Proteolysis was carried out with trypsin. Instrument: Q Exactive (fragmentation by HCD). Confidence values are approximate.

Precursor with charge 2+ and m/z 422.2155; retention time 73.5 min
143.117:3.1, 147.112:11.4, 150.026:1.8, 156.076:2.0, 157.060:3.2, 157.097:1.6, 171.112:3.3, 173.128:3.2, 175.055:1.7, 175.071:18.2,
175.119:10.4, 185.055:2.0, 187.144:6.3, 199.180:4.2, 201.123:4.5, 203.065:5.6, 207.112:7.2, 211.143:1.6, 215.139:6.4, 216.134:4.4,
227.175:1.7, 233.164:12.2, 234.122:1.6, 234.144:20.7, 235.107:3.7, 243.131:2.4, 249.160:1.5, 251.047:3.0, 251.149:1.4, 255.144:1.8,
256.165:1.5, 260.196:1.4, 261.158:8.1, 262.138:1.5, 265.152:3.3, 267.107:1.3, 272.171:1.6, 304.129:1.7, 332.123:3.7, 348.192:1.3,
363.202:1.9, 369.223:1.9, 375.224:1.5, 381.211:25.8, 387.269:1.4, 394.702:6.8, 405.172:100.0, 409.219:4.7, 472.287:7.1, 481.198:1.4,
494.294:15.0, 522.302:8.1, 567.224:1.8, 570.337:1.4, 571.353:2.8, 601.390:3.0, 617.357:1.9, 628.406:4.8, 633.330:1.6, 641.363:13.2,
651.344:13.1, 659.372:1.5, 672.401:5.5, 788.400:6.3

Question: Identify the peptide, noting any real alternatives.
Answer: DSFIFSK
Confidence: 99%

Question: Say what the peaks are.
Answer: 147.112 = y1 +K | 234.144 = y2 +S | 381.211 = y3 +F | 494.294 = y4 +I | 641.363 = y5 +F | 203.065 = b2 +DS | 216.134 = y2-H2O | 363.202 = y3-H2O | 185.055 = b2-H2O | 332.123 = b3-H2O | 175.071 = a2 | 348.192 = int. SFI

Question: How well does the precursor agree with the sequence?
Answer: The m/z calculates to 422.2160, so the error is -1.2 ppm.